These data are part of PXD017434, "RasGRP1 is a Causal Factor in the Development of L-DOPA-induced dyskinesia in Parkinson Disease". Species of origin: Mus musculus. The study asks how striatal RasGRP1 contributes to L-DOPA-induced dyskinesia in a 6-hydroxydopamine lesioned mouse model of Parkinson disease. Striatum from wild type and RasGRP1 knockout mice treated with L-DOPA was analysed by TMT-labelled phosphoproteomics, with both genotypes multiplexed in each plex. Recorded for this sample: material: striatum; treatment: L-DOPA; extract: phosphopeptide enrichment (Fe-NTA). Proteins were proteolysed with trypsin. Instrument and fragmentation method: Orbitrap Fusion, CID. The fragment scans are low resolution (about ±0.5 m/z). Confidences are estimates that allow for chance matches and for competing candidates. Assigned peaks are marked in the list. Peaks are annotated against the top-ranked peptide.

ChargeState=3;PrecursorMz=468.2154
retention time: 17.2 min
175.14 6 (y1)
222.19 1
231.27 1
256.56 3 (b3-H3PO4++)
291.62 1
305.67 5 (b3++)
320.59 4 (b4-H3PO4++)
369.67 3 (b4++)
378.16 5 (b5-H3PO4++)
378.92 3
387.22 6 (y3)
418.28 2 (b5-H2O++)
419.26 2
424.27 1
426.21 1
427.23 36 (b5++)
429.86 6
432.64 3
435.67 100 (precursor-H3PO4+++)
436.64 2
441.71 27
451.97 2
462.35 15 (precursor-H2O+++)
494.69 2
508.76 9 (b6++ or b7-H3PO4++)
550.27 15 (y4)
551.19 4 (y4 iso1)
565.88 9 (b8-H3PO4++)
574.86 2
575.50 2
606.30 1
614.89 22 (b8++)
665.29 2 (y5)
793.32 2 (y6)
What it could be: {"[TMT6plex]-GRS[Phospho]QDYPDR": "confident, 99%"}
Mods: a TMT 6/10/11-plex tag on the N-terminus and phosphorylation on S3
Calculated monoisotopic mass: 1401.6241 Da
Precursor error: +0.2 ppm
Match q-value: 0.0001
Protein: Regulating synaptic membrane exocytosis protein 1 (Rims1, Q99NE5)
Protein's organism: Mus musculus